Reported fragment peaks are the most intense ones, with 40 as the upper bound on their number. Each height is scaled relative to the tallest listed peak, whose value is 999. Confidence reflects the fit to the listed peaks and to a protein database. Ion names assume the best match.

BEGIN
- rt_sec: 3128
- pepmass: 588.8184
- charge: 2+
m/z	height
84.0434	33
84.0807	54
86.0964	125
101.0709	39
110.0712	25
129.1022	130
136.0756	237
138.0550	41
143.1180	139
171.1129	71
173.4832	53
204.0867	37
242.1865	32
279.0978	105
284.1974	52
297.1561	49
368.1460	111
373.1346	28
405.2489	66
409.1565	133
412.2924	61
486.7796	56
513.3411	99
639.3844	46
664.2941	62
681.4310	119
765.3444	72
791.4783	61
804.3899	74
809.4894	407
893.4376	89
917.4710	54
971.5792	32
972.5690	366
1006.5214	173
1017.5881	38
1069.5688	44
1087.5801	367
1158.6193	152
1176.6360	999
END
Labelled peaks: immonium Q-NH3 at 84.0434 | immonium K-NH3 at 84.0807 | immonium L/I at 86.0964 | immonium Q at 101.0709 | immonium Y at 136.0756 | a2 at 143.1180 | b2 at 171.1129 | int. LK at 242.1865 | int. YD at 279.0978 | b3 at 284.1974 | int. PAQ at 297.1561 | y3 at 368.1460 | b8 2+ at 405.2489 | b4 at 412.2924 | b9 2+ at 486.7796 | b5 at 513.3411 | y6 at 664.2941 | b7 at 681.4310 | y7 at 765.3444 | b8-H2O at 791.4783 | b8 at 809.4894 | y8 at 893.4376 | y9 at 1006.5214 | b10-H2O at 1069.5688 | b10 at 1087.5801 | prec at 1176.6360
Top candidate: GLLKTPAQYDA
ID confidence: 0.99
PTMs: none | Elemental formula: C53H85N13O17 | Calculated monoisotopic mass: 1175.6186 Da | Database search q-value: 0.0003 | Measured neutral mass: 1175.622 Da

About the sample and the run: Derived from Homo sapiens. Sample details: run type: fraction series; strain: SK-N-MC expressing HLA-A*02:01; material: cells; health: Ewing sarcoma; treatment: untreated; extract: HLA class I peptides (bb7.2 immunoprecipitation); fraction: 7. No protease step here; the peptides were measured undigested. Which instrument? Orbitrap Fusion.